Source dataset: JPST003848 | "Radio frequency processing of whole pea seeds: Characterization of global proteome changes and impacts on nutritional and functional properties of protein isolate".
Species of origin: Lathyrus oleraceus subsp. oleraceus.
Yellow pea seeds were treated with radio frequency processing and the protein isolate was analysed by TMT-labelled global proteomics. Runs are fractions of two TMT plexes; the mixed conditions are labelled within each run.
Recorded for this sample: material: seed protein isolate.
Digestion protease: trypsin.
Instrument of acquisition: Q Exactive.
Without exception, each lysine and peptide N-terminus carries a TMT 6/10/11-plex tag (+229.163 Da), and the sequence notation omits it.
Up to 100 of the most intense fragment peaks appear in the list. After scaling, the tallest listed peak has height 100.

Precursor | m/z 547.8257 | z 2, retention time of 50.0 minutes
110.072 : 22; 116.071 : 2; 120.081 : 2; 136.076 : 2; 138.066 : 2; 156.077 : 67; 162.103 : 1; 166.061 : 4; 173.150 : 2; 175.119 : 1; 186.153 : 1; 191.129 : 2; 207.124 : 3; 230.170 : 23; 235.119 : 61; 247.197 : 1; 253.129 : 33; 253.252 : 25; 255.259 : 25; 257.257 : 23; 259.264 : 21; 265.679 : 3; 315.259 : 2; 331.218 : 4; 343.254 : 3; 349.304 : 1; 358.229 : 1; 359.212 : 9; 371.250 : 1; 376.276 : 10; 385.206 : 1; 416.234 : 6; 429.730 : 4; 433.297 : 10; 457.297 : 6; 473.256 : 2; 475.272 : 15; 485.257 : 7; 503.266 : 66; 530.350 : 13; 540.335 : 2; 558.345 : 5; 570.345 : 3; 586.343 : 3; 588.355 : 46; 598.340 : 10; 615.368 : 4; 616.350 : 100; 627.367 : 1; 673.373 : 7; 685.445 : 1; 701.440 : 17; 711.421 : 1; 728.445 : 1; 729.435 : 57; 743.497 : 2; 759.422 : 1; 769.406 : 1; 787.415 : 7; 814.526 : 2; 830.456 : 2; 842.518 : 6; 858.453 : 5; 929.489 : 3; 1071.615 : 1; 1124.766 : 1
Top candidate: EGSLLLPH
Confidence: about even, 50%
Lower-ranked matches: EGSILLPH [about even, 50%]
These differ only by I and L, which have the same mass.
Measured neutral mass: 1093.637 Da
Peak annotations, assuming the first: 110.072 H immonium | 138.066 y1-H2O | 156.077 y1 | 230.170 whole tag | 235.119 y2-H2O | 253.129 y2 | 331.218 a1 | 359.212 b1 | 416.234 b2 | 475.272 a3 | 485.257 b3-H2O | 503.266 b3 | 588.355 a4 | 598.340 b4-H2O | 616.350 b4 | 701.440 a5 | 711.421 b5-H2O | 729.435 b5 | 814.526 a6 | 842.518 b6